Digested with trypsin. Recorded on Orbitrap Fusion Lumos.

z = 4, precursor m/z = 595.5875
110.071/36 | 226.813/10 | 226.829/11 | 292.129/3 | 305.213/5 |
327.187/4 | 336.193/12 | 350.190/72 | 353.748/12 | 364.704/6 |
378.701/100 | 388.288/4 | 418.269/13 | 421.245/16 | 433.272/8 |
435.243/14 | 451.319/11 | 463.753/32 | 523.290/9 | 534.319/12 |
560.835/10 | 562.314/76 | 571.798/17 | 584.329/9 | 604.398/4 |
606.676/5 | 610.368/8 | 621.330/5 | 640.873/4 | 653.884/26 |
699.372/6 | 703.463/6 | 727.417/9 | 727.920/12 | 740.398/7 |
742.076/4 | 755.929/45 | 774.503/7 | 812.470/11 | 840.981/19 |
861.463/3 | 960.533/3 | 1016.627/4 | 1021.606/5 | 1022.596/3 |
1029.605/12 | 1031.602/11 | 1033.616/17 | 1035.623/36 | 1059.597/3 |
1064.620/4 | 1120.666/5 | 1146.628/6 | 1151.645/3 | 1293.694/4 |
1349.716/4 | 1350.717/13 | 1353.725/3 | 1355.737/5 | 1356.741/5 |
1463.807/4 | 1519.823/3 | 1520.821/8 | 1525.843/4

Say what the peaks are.
451.319  y_1+ +K(tmtpro)
353.748  y_3++ +VR
418.269  y_4++ +E
1120.666  y_7+ +VAD
560.835  y_7++
610.368  y_8++ +V
653.884  y_9++ +S
727.417  y_10++ +F
755.929  y_11++ +G
812.470  y_12++ +L
840.981  y_13++ +G
606.676  y_14+++ +H
433.272  b_2+ +(tmtpro)-AG
562.314  b_3+ +E
699.372  b_4+ +H
350.190  b_4++
378.701  b_5++ +G
435.243  b_6++ +L
463.753  b_7++ +G
571.798  b_9-H2O++
621.330  b_10-H2O++
534.319  a_3+
292.129  internal-GFS
110.071  imm. H
305.213  whole tag
727.920  y_10++ isotope

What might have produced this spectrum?
(tmtpro)-AGEHGLGFSVVADEVRK(tmtpro), almost certain, 99%
Likely co-fragmented peptide: (tmtpro)-SIVVAIER (2+, m/z 595.87): b_3+ 604.398, b_4+ 703.463, b_5+ 774.503, b_7+ 1016.627